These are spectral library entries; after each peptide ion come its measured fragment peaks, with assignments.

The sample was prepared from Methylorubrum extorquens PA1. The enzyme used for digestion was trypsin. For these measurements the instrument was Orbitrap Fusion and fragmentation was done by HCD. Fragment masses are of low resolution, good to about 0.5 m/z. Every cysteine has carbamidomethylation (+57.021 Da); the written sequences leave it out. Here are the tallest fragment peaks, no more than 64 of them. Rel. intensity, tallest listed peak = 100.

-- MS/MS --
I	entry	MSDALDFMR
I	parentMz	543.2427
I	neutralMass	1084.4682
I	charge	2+
m/z            norm. int. (%) label
--------------------------------------------
110.21         35
157.13         89             y1-H2O
172.96         72
175.09         45             y1
190.98         31
195.05         25
215.09         26
219.03         26             b2
231.44         30
235.19         36
246.07         28
253.99         38
287.08         31
307.02         29
316.07         26             b3-H2O
322.04         24
327.20         28
328.27         54
341.12         37             y5++
363.15         32
398.41         23
409.26         25
428.17         37
440.30         31
449.85         26
453.23         55             y3
456.36         44
457.64         24
467.51         70
473.88         27
487.56         30
488.38         49
507.72         73
513.78         41
522.40         26
524.24         41
528.99         42
531.75         72
532.93         31
534.60         100            precursor-H2O++
535.59         41
537.84         27
539.53         29
568.15         93             y4
571.81         24
590.43         44
636.49         26
645.53         31
648.99         29
656.50         29
657.39         30
678.76         31
681.36         36             y5
683.00         36
687.65         38
712.52         30
728.60         56
729.38         54
752.54         57             y6
787.27         27
810.50         24
867.71         32
868.55         35
954.43         81             y8
ID confidence: almost certain

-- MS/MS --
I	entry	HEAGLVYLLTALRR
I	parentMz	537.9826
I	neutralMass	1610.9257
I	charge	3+
m/z            norm. int. (%) label
--------------------------------------------
110.26         14
136.15         9              imm Y
146.99         7
149.14         5
175.15         16             y1
176.38         4
187.13         6
221.20         6
224.05         4
238.99         11             a2
242.19         5
249.07         8
258.20         4
267.04         15             b2
268.18         4
273.12         5
277.37         5
281.01         13
282.21         13
283.14         6
299.21         5
299.98         5
300.92         9
302.14         8
308.70         4
332.36         5
359.90         4
361.06         6
368.86         7
379.58         4
381.20         6
417.06         9
444.46         6
452.21         5
459.34         11
460.27         5
479.03         4
481.49         6
484.32         5
494.66         5
503.61         8
504.38         7
520.92         5
523.24         5
526.00         14
526.85         7
529.69         9
532.19         36             precursor-H2O+++
532.85         7
552.93         7              y9++
559.46         6
607.27         9              b6
617.53         6
637.84         13             y11++
638.58         8
648.51         5
673.50         100            y12++
674.34         15
719.59         8
728.53         4
730.52         6
738.17         59             y13++
738.95         20
770.43         8              b7
ID confidence: almost certain

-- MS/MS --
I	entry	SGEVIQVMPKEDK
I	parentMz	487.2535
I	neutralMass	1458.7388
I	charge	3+
m/z            norm. int. (%) label
--------------------------------------------
117.13         26             a2
129.17         19             y1-H2O
130.02         13
136.19         10
145.13         42             b2
147.16         11             y1
159.14         9
175.14         9
183.12         14
185.24         21
186.98         15
201.20         17
213.09         12
215.60         13
225.04         7
226.17         9
229.22         9
242.18         28
262.16         12             y2
274.05         39             b3
286.07         19
308.76         23             y5++
327.15         10
341.28         22
342.25         10
357.62         10
359.09         14
367.20         11
373.12         15             b4
390.40         7              y10-H2O+++
409.23         23
421.53         11
427.25         100
443.83         10
452.34         8              y12-H2O+++
458.34         22             a5 or y12+++
460.37         8
470.21         9
475.31         9
478.49         21
479.24         45
520.15         7
527.01         15
544.40         35             y9++
584.91         7              y10-H2O++
586.17         15
593.87         14             y10++
598.39         12             y5-H2O
601.87         8
615.65         7
616.38         61             y5
617.25         9              y5 13C
649.74         14
653.33         9
686.97         7              y12++
747.50         39             y6
748.48         11             y6 13C
749.51         9
828.54         9
846.57         39             y7
847.46         13             y7 13C
957.44         10
974.59         11             y8
1087.56        9              y9
ID confidence: almost certain